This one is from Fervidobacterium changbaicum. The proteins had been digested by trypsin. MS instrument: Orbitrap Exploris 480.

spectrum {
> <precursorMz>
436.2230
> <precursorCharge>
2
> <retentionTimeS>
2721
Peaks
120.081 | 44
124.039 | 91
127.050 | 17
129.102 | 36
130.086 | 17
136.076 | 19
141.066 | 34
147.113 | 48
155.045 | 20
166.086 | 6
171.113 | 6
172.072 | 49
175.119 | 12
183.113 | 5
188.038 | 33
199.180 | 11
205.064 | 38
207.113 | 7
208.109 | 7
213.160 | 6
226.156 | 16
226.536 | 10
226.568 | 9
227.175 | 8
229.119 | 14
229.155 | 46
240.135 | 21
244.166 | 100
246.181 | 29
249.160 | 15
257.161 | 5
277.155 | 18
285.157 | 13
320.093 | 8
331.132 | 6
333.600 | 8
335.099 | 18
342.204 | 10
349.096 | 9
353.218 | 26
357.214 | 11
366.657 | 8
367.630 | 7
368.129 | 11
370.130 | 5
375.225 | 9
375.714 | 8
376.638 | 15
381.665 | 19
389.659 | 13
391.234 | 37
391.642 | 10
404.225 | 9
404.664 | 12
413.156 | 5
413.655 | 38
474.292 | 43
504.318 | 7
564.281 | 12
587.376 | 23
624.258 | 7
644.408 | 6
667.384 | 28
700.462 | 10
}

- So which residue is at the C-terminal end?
  Residue: lysine (K).

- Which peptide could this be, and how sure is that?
  GM(ox)YIFPK
Confidence in the match: 99%

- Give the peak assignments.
  y1 +K at 147.113, y2 +P at 244.166, y3 +F at 391.234, y4 +I at 504.318, y5 +Y at 667.384, b2 +GM(ox) at 205.064, b3 +Y at 368.129, y1-H2O at 129.102, y1-NH3 at 130.086, y2-H2O at 226.156, b2-CH4SO at 141.066, b5-CH4SO at 564.281, parent-CH4SO²⁺ at 404.225, immonium F at 120.081, immonium Y at 136.076